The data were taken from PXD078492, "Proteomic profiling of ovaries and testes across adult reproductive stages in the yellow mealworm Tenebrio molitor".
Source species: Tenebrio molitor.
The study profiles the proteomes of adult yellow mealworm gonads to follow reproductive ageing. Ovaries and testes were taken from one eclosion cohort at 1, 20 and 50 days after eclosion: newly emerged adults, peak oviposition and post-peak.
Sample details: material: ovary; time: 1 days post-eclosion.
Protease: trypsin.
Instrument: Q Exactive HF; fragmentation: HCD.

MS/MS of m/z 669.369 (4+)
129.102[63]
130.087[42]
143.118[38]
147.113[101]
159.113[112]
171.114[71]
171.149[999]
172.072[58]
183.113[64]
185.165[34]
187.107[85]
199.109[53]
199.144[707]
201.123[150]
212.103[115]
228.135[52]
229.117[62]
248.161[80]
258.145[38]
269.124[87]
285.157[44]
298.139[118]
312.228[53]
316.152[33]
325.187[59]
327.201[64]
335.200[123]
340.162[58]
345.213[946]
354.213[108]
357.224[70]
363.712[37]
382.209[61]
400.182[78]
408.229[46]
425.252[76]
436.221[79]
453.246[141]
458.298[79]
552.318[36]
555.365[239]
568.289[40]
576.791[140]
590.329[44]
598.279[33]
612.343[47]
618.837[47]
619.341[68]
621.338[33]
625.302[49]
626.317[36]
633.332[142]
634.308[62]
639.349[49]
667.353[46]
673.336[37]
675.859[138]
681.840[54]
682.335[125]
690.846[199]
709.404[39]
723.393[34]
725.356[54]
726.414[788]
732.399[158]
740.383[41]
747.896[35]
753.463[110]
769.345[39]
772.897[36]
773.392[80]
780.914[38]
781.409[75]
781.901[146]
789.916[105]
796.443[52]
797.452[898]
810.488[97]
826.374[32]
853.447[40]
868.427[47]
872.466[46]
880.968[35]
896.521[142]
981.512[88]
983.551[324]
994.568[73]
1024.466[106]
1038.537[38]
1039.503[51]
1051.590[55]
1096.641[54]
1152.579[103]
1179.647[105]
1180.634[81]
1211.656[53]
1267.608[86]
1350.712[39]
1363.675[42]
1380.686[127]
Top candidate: VVISRPTGPSGQGNLDISVAGPNIPTK, confident
Matched intensity: 74%
Backbone bonds with an ion: 21 of 26
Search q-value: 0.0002
Precursor neutral mass: 2673.447 Da
Residues the ladder does not order: S4-R5, P6-T7, P9-S10, P22-N23
Explained peaks: y1-H2O at 129.102 | y1-NH3 at 130.087 | VA-CO internal at 143.118 | y1 at 147.113 | SV-CO internal at 159.113 | VA internal at 171.114 | a2 at 171.149 | GN internal at 172.072 | IS-H2O internal at 183.113 | SV internal at 187.107 | PT internal at 199.109 | b2 at 199.144 | IS internal at 201.123 | PN internal at 212.103 | NL internal at 228.135 | LD internal at 229.117 | y2 at 248.161 | SVA internal at 258.145 | GPN internal at 269.124 | GNL internal at 285.157 | DIS-H2O internal at 298.139 | b3 at 312.228 | DIS internal at 316.152 | PNI internal at 325.187 | y3-H2O at 327.201 | y6++ at 335.200 | AGPN internal at 340.162 | y3 at 345.213 | ISR internal at 357.224 | y7++ at 363.712 | GPNI internal at 382.209 | GNLD internal at 400.182 | y4 at 458.298 | b5 at 555.365 | b12++ at 590.329 | b13++ at 618.837 | b13++ M+1 at 619.341 | b14-NH3++ at 667.353 | b14++ at 675.859 | b15-H2O++ at 723.393 | y7 at 726.414 | b15++ at 732.399 | b7 at 753.463 | b16-H2O++ at 780.914 | b16-NH3++ at 781.409 | b16++ at 789.916 | y8 at 797.452 | b8 at 810.488 | b18-H2O++ at 880.968 | y9 at 896.521 | y10 at 983.551 | b10 at 994.568 | b11 at 1051.590 | y11 at 1096.641 | b12 at 1179.647 | y12 at 1211.656 | b14 at 1350.712